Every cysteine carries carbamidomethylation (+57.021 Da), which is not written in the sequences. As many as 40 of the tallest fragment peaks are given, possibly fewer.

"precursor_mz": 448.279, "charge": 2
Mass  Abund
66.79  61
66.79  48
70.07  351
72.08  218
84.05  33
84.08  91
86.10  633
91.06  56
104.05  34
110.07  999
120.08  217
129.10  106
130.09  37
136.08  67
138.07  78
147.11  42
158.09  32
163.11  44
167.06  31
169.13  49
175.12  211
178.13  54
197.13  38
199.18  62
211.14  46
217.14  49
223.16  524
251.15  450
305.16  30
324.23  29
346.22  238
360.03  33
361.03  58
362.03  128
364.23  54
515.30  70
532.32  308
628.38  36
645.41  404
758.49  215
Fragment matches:
- y1, 175.12
- y4, 532.32
- y5, 645.41
- y6, 758.49
- b2, 251.15
- b3, 364.23
- y1-NH3, 158.09
- y2-NH3, 305.16
- y4-NH3, 515.30
- y5-NH3, 628.38
- b3-H2O, 346.22
- a2, 223.16
- int LP, 211.14
- int LLP, 324.23
- imm(P), 70.07
- imm(L/I), 86.10
- imm(H), 110.07
- imm(F), 120.08
Candidates, best first:
* HLLPLFR: 0.99
Modifications: none; Explained intensity: 77%; From protein: NAD(P)H quinone oxidoreductase, PIG3 family (MXAN_4429, Q1D423); Position in protein: 285-291; Protein's organism: Myxococcus xanthus; Neutral mass: 894.543 Da; Order not shown by the fragments: P4-F6

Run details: Biological source: Myxococcus xanthus DK 1622. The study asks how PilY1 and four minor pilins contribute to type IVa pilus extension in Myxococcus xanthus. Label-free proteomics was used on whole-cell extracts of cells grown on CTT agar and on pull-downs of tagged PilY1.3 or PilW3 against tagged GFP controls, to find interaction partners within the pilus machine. Recorded for this sample: strain: DK1622 derivative. Peptides were produced with trypsin as the protease. Instrument for these spectra: Q Exactive.